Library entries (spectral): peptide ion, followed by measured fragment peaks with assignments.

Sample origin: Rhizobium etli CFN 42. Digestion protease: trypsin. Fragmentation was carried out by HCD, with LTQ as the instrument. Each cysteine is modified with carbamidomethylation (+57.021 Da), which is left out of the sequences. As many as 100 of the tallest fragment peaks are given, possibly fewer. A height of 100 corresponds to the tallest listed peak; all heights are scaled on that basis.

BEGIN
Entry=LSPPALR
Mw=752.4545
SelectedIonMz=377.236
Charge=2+
# Product m/z;norm. int. (%);label
110.0720;32;
112.0875;2;imm(R-NH3)
115.0873;3;
116.0712;3;
120.0815;15;
129.1109;13;
136.0764;3;
143.1187;1;
155.1185;1;
156.0775;1;
156.1140;3;
157.1343;5;
158.0932;8;y1-NH3
166.0621;7;
167.0824;1;
170.0607;1;
173.0925;2;
173.1293;7;a2
175.1199;47;y1
176.0828;10;
178.2589;15;
178.2687;13;
181.1095;2;
183.1497;4;
194.0929;2;
199.1814;2;
201.0880;4;
201.1241;5;b2
204.0778;5;
209.1047;4;
220.1202;18;
221.1044;52;
228.6513;6;y4^2
236.1493;1;
237.0992;1;
239.1152;3;
240.1437;1;
248.1153;12;
249.0845;1;
249.0994;58;
250.0833;4;
262.1521;4;
267.1103;10;
271.1777;12;y2-NH3
277.1779;19;y5^2
288.2043;56;y2
292.1416;2;
295.1519;1;
312.1791;4;y6-NH3^2
313.1759;38;
318.1673;1;
319.1529;2;
320.1371;12;
338.1474;4;
351.1735;2;
357.1430;3;
359.2417;3;y3
359.6860;4;
360.1790;2;
368.2002;18;
368.6920;18;
372.1971;2;
382.2106;2;
385.2571;3;
389.2522;4;
399.2378;4;
417.2477;24;
421.1850;1;
436.1965;6;
448.1959;4;
449.1794;6;
453.2463;2;
456.2949;25;y4
470.2731;3;
471.2568;5;
482.2858;10;
488.2850;100;
488.3151;2;
498.2688;2;
502.2827;1;
504.2846;2;
526.3112;1;
529.3126;3;
553.3484;17;y5
568.3564;2;
625.3459;5;
640.3781;3;y6
642.3958;2;
673.3777;2;
END
Confidence: near certain, 99%

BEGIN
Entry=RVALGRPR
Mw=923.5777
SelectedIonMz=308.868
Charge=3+
# Product m/z;norm. int. (%);label
110.0719;13;
112.0876;16;imm(R-NH3)
115.0873;13;
116.0712;10;
120.0815;5;b2-NH3^2
129.0666;4;
129.1030;4;
129.1108;12;
130.0984;2;
136.0765;16;
136.5903;4;y2^2
140.0823;6;
141.1029;2;
143.1188;15;
154.0983;4;
157.1091;5;y1-H2O
157.1344;6;
158.0932;18;y1-NH3
169.0980;3;
169.1344;22;
171.1135;4;
175.1198;100;y1
178.2560;4;
178.2658;36;
181.0981;23;
183.1251;2;
185.1041;2;
187.1451;2;
190.1270;2;
197.1040;4;
197.1297;10;
209.0936;10;
211.1562;6;
212.1400;7;b4-NH3^2
214.1320;3;
215.1152;3;
226.1192;10;
227.6433;29;
228.1830;4;a2
232.1415;10;
239.1517;2;b2-NH3
241.1310;3;
243.6566;2;
251.1515;7;
255.1462;10;y2-NH3
256.1780;9;b2
258.1571;13;
259.1410;4;
259.6427;24;
262.1523;4;
272.1375;3;
272.1732;30;y2
272.8801;2;
274.1888;3;
276.1680;36;
279.1574;4;
288.2047;3;
289.1851;4;
290.1639;4;
290.8909;13;
299.2201;11;a3
300.1693;9;
303.1924;7;p-NH3^3
304.1626;4;
312.1319;2;
322.1559;10;
327.2153;34;b3
329.1593;8;
333.1895;5;
335.2132;12;y6^2
345.2263;11;
348.2454;9;
357.2263;22;
360.2000;6;
369.2268;2;
371.2419;6;
384.7469;17;y7^2
389.2525;30;
389.7391;2;
412.3042;3;a4
414.2487;9;
416.2649;2;
421.2244;19;
425.2635;4;
437.2152;3;
440.2999;2;b4
442.2429;4;
447.3139;18;
452.2632;8;
454.2796;43;
460.2516;9;
468.2694;24;y4-NH3
485.2969;3;y4
497.3242;6;b5
514.3488;2;
518.2791;14;
518.3500;10;
520.2381;9;
581.3549;6;y5-NH3
652.3925;4;y6-NH3
END
Confidence: near certain, 99%

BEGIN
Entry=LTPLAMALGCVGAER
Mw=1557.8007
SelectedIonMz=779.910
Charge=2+
# Product m/z;norm. int. (%);label
110.0720;5;
120.0815;14;
129.1109;37;
136.0764;6;
142.1232;3;
159.0929;4;
169.1343;3;
171.1135;3;
175.1199;19;y1
178.2634;28;
183.1502;20;
185.1655;3;
187.1450;7;a2
197.1298;5;b2-H2O
201.1242;6;
211.1452;19;
213.1609;4;
215.1401;18;b2
229.1193;6;
231.1148;5;
243.1351;8;
245.1702;5;
249.1244;4;
282.1825;29;internal-PLA
294.1824;4;b3-H2O
304.1633;3;y2
312.1933;3;b3
328.1881;3;
330.1830;7;
346.1415;9;
348.1935;3;
359.2137;4;
364.1523;4;
375.2360;3;
376.1888;3;
383.2321;4;internal-TPLA
385.2286;4;
395.2662;3;
411.2253;4;
413.2242;10;internal-PLAM
432.2216;10;y4
445.2111;9;
449.2397;4;
456.2664;4;
459.2258;18;
463.2208;5;
477.2353;8;
478.3041;3;b5-H2O
484.2607;12;internal-PLAMA
496.3162;4;b5
530.2983;3;
531.2906;7;y5
546.3000;5;
548.3107;5;
548.3620;5;
558.2943;13;
569.3501;3;
572.3103;3;
576.3055;9;
579.3384;9;
597.3461;8;internal-PLAMAL
609.3475;3;b6-H2O
650.3845;4;
655.3243;4;
672.8442;27;y13^2
680.3843;3;b7-H2O
690.8475;5;
691.3239;9;y6
698.3911;4;b7
721.4174;5;
726.3624;9;
734.4443;5;
748.3436;64;y7
792.4553;5;
793.4686;4;b8-H2O
812.9257;13;
813.4629;48;
846.4030;3;
861.4286;44;y8
870.4828;100;
887.5433;9;
891.4807;5;
899.4855;7;
932.4651;54;y9
940.4959;3;
958.5826;5;
983.5678;87;
992.0302;6;
1018.5700;3;
1048.5684;3;
1063.5068;51;y10
1082.6357;15;
1134.5443;57;y11
1178.6033;7;
1183.6854;9;
1247.6315;11;y12
1309.6354;5;
1344.6808;20;y13
1380.6808;6;
1451.7252;6;
END
Confidence: near certain, 99%

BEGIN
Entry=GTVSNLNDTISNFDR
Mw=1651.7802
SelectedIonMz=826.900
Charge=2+
# Product m/z;norm. int. (%);label
110.0719;3;
120.0810;4;imm(F)
129.1109;75;
136.0762;4;
146.1376;12;
153.4072;3;
155.1185;5;
158.0931;2;y1-NH3
159.0768;6;b2
169.0981;4;
175.1198;39;y1
178.2580;11;
178.2681;17;
187.1080;3;
202.0831;8;
212.1403;3;
228.1355;3;
240.1349;15;b3-H2O
245.2062;82;
257.1702;3;
259.2223;3;
261.1646;5;
273.2011;27;
275.1806;3;
287.1368;3;
287.2172;4;
290.1472;4;y2
304.1628;41;
315.1680;4;internal-SNL
316.1509;3;
327.1665;3;b4-H2O
330.2227;11;
343.1996;4;
345.1788;4;b4
356.2387;21;
374.2492;10;
396.1905;3;
406.1755;4;
416.2603;2;
419.1898;6;
424.1845;11;
431.2711;5;
437.2169;7;y3
438.2001;2;
442.1962;5;b5-NH3
443.2353;6;
447.3140;4;
459.2639;9;
461.2449;4;
532.2770;4;
537.2694;4;
542.3038;6;
551.2576;8;y4
554.2975;5;b6-H2O
555.2820;4;b6-NH3
560.3165;5;
572.3098;3;b6
574.3322;4;
619.3077;18;
638.2916;28;y5
647.4315;5;
715.4277;5;
733.4407;6;
750.3477;8;
751.3768;13;y6
790.3507;2;
807.3694;78;
828.5130;3;
833.4952;12;
846.5250;3;
852.4250;22;y7
868.4274;4;
916.5312;6;
920.4543;47;
967.4500;27;y8
980.5379;7;
1046.4667;2;
1052.5336;4;
1063.4855;4;y9-H2O
1064.4663;10;y9-NH3
1081.4945;67;y9
1083.5210;5;
1093.5801;28;
1100.5155;2;
1101.6178;15;
1165.6129;22;
1194.6152;51;
1214.7019;5;
1278.6810;7;
1279.7069;7;
1291.5996;5;y11-NH3
1308.6196;16;y11
1323.6735;11;
1362.6821;10;
1377.6414;2;y12-H2O
1378.6284;7;y12-NH3
1379.6638;5;
1380.6927;100;
1395.6575;26;y12
1479.7610;11;
END
Confidence: near certain, 99%

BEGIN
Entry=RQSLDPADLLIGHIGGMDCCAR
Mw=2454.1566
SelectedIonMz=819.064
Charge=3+
# Product m/z;norm. int. (%);label
110.0719;30;imm(H)
120.0813;6;
129.1110;35;
136.0766;12;
157.1091;2;y1-H2O
167.0937;10;internal-GH-CO
175.1199;15;y1
178.2556;3;
178.2652;49;
195.0888;9;internal-GH
212.1042;6;
223.1565;5;internal-HI-CO
231.1537;2;
242.1503;6;
245.1694;6;
251.1516;9;internal-HI
279.1363;2;
280.1786;2;
284.1250;7;internal-DPA
303.1779;2;
308.1732;9;internal-IGH
340.1634;9;
344.2379;3;
375.2522;3;
397.2120;3;internal-LDPA
418.2938;10;
431.2367;2;
442.2202;8;b8^2
443.3070;3;
453.2480;2;
468.2386;3;
498.7606;13;b9^2
510.2953;3;internal-PADLL
517.3641;4;
518.3674;5;
539.3165;7;
555.3047;11;b10^2
566.2203;15;y4
588.7416;18;y10^2
600.3134;46;b5
608.2995;7;
617.2539;10;y11^2
660.3152;3;
660.8157;4;
673.7923;7;y12^2
676.3210;13;
681.2468;2;y5
694.8886;15;
708.8871;23;b13^2
751.9332;4;
763.3552;32;
765.4298;13;b14^2
776.4421;3;
786.8806;6;y14^2
793.9377;2;b15^2
812.2906;4;y6
813.0613;4;p-H2O^3
822.4481;2;b16^2
869.3135;10;y7
876.4382;14;
883.4304;41;b8
904.5009;5;
909.3019;2;y8-NH3
921.5310;11;
926.2233;2;
926.3319;100;y8
926.4391;2;
928.4673;22;
928.9409;13;
945.4855;7;b18^2
987.4688;3;
996.5164;29;b9
1004.4976;7;
1035.5422;5;
1039.4153;45;y9
1041.4086;10;
1049.4396;3;
1051.0361;4;
1069.5726;3;
1077.6279;9;
1081.6057;5;a10
1101.6156;6;
1109.5996;30;b10
1150.6270;3;
1176.4735;12;y10
1190.6333;2;
1194.6927;7;a11
1195.6742;4;
1198.5718;9;
1200.7142;3;
1215.5948;27;
1222.6860;23;b11
1233.4985;45;y11
1240.6891;5;
1279.7075;46;b12
1346.5820;14;y12
1378.6609;4;
1386.7904;4;
1395.7000;3;
1459.6552;2;y13
END
Confidence: near certain, 99%